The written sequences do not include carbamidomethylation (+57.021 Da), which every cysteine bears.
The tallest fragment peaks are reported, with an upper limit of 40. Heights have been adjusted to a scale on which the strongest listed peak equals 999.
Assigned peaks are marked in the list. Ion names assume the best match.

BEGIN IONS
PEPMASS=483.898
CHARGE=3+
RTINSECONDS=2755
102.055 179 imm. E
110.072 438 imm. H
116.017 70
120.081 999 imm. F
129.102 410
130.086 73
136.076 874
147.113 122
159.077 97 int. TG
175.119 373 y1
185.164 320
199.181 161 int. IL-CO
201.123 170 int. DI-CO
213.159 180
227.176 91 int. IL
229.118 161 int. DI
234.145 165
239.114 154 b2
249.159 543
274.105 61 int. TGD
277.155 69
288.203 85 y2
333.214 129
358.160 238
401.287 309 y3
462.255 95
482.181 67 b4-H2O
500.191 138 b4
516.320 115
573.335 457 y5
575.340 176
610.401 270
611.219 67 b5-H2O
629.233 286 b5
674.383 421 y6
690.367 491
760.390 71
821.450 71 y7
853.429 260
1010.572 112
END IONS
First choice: HTTCEFTGDILR
ID confidence: high
Alternatives: none in contention
Calculated mass: 1448.6718 Da
Matched intensity: 50%
Cleavages seen: 8 of 11
From protein: Vacuolar proton pump subunit B (DPMN_165853, A0A9D4EXM6)
Location: 101-112
Neutral mass: 1448.672 Da
Another precursor seems to contribute: LYDIEVSK (2+), giving y1 147.11, y2 234.15, b2 277.16, y3 333.21, y4 462.26, y5 575.34, y6 690.37, y7 853.43

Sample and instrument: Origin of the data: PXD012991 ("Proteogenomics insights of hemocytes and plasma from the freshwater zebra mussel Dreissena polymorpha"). Organism of origin: Dreissena polymorpha. Proteins run briefly into SDS-PAGE, excised as a single band, trypsin digested; peptides analysed by LC-MS/MS on a Q Exactive HF. Proteolysis: trypsin.